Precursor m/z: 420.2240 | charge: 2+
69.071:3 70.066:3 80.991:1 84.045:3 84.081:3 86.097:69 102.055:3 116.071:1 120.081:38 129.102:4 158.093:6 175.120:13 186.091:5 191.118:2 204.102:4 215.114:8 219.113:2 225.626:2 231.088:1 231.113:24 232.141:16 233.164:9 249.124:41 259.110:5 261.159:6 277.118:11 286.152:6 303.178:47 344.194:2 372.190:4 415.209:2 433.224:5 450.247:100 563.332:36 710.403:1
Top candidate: EFIFAGR (firm, 99%)
Theoretical neutral mass: 838.4337 Da
Precursor mass error: -0.3 ppm
Share of listed intensity explained: 89%
Backbone bonds with an ion: 6 of 6
Residues the ladder does not order: none
Peak identities:
69.071 3 ?
70.066 3 ?
80.991 1 ?
84.045 3 immonium E-H2O
84.081 3 ?
86.097 69 immonium L/I
102.055 3 a(1)
116.071 1 ?
120.081 38 immonium F
129.102 4 ?
158.093 6 y(1)-NH3
175.120 13 y(1)
186.091 5 ?
191.118 2 int(FA-CO)
204.102 4 ?
215.114 8 y(2)-NH3
219.113 2 int(FA)
225.626 2 y(4)(2+)
231.088 1 ?
231.113 24 ?
232.141 16 y(2)
233.164 9 int(FI-CO)
249.124 41 a(2)
259.110 5 b(2)-H2O
261.159 6 int(FI)
277.118 11 b(2)
286.152 6 y(3)-NH3
303.178 47 y(3)
344.194 2 ?
372.190 4 b(3)-H2O
415.209 2 ?
433.224 5 y(4)-NH3
450.247 100 y(4)
563.332 36 y(5)
710.403 1 y(6)

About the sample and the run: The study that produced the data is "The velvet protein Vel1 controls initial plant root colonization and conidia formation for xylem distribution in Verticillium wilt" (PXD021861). Origin (species): Verticillium dahliae JR2. Conditions of this sample: strain: JR2; material: mycelium; medium: potato dextrose medium; time: 72 h growth; extract: GFP-Trap affinity pull-down. Digestion protease: trypsin. Spectra were acquired on Q Exactive HF. Peaks come from MaxQuant's processed lists, in which most multiply charged fragments are given as 1+.